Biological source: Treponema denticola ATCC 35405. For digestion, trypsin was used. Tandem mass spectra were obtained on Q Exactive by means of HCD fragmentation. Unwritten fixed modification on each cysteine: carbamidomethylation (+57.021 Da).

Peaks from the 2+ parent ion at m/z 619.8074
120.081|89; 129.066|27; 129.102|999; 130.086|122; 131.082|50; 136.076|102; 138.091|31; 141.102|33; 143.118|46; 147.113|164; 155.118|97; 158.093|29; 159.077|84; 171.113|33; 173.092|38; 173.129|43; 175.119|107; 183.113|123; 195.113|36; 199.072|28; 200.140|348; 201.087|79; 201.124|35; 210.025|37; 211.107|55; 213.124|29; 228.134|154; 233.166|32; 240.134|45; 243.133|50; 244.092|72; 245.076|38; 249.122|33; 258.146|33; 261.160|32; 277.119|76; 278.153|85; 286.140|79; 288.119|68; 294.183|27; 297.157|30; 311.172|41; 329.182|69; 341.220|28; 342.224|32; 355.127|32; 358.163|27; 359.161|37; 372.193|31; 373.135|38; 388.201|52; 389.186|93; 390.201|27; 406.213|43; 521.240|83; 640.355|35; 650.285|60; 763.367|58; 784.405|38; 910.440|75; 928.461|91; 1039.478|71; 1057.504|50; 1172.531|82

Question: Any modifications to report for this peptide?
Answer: Modifications to report: none.

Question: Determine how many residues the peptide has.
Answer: Its length is 10 residues.

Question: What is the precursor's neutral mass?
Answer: In daltons, 1237.600, from (m/z − 1.00728) × 2.

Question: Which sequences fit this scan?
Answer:
1) AKEFLEDQMK (confidence 99%)

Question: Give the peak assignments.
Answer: 120.081 (imm(F)), 129.102 (y1-H2O), 130.086 (y1-NH3), 147.113 (y1), 183.113 (b2-NH3), 200.140 (b2), 278.153 (y2), 311.172 (b3-H2O), 329.182 (b3), 355.127 (internal EDQ-H2O), 358.163 (internal LED), 372.193 (internal EFL-H2O), 373.135 (internal EDQ), 388.201 (y3-H2O), 389.186 (y3-NH3), 390.201 (internal EFL), 406.213 (y3), 521.240 (y4), 650.285 (y5), 763.367 (y6), 910.440 (y7), 1039.478 (y8)
Likely interfering peptide: NLSAEAVDEGSGSHQSLR [z=3] - 175.119 (y1), 228.134 (b2), 640.355 (y5), 784.405 (y7), 928.461 (y9), 1057.504 (y10), 1172.531 (y11)